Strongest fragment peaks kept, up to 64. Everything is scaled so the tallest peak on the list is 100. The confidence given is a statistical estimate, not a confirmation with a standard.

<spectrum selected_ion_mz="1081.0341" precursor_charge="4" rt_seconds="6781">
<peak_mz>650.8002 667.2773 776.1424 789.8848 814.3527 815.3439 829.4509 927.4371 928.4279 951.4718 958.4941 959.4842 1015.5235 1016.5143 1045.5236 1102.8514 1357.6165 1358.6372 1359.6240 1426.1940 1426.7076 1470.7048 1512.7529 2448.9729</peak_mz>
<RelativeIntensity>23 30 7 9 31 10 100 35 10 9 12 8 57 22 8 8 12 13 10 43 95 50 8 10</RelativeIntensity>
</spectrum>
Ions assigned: 829.4509 (y8) | 1426.7076 (y26++ iso1) | 1015.5235 (y10) | 1470.7048 (b14) | 1426.1940 (y26++) | 927.4371 (b8) | 814.3527 (b7) | 667.2773 (b6) | 650.8002 (b12++) | 1357.6165 (b13) | 958.4941 (y9) | 1102.8514 (b30+++)
Proposed peptide: [+42.0106]-SHNSQAFLSTNAGLPPSYETIKEEYGVTELGEPSNSAVVR
Confidence: 60%

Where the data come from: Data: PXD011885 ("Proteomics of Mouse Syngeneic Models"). Species of origin: Mus musculus. The sample: strain: F9; tumor type: teratocarcinoma; extract: membrane-enriched fraction. Peptides were produced with trypsin as the protease. The measurements used Q Exactive as the mass spectrometer and HCD for fragmentation.